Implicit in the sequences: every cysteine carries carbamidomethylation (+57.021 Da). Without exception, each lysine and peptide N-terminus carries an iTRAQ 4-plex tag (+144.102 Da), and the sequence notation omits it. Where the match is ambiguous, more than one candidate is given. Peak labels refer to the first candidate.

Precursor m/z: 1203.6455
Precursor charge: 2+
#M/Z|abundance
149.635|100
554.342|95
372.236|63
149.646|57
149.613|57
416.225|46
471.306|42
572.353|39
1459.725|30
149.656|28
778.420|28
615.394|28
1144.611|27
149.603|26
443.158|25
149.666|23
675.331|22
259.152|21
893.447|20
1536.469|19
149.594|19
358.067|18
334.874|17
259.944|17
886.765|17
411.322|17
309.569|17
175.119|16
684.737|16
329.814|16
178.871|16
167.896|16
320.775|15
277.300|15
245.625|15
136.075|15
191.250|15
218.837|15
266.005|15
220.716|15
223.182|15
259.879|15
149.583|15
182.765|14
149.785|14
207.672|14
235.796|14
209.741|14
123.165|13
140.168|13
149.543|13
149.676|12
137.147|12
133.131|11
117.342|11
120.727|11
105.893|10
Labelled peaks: 175.12 is y1 +R; 778.42 is y6; 893.45 is y7 +D; 1459.73 is y13; 259.15 is b1 +N; 372.24 is b2 +L; 471.31 is b3 +V; 572.35 is b4 +T; 554.34 is b4-H2O; 136.08 is imm(Y)
Matches:
* NLVTVLYPSGIPDDQLQAYR	90%
Modified residues: only the fixed ones
Formula: C106[13C]3H172N27[15N]O33
Monoisotopic mass: 2405.2713 Da
Backbone bonds with an ion: 8 of 19
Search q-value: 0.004
Order not shown by the fragments: V5-Y7, P8-D13, Q15-Y19

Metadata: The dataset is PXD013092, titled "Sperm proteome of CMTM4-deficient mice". The sample originates from Mus musculus. Sample conditions: material: sperm; itraq mix: Cmtm4 knockout and wild type. Cleaved with trypsin. Which instrument? Q Exactive.